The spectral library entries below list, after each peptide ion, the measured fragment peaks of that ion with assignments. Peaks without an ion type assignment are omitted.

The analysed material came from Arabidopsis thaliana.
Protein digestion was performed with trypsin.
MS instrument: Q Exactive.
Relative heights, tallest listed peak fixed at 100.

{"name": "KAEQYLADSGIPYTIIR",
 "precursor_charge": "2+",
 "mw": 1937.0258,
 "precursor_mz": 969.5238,
 "mz_array": [440.2110,457.2458,592.3121,603.2827,620.3046,665.4030,705.3966,716.3718,733.3917,745.4261,762.4531,804.4316,875.5453,919.4529,932.5648,960.5175,1006.4861,1019.5933,1063.5153,1134.6202,1148.6022,1158.5789,1176.5944,1205.6581,1318.7419,1481.8073,1609.8691,1738.9052,1809.9423],
 "intensity_array": [5,5,5,5,7,2,5,4,10,4,52,7,3,11,15,17,2,53,5,52,6,6,28,100,85,76,35,20,37],
 "label": ["b4-NH3","b4","a5","b5-NH3","b5","y5","a6","b6-NH3","b6","y6-NH3","y6","b7","y7","b8","y8","precursor-H2O²⁺","b9","y9","b10","y10","a11","b11-H2O","b11","y11","y12","y13","y14","y15","y16"]}
ID confidence: very high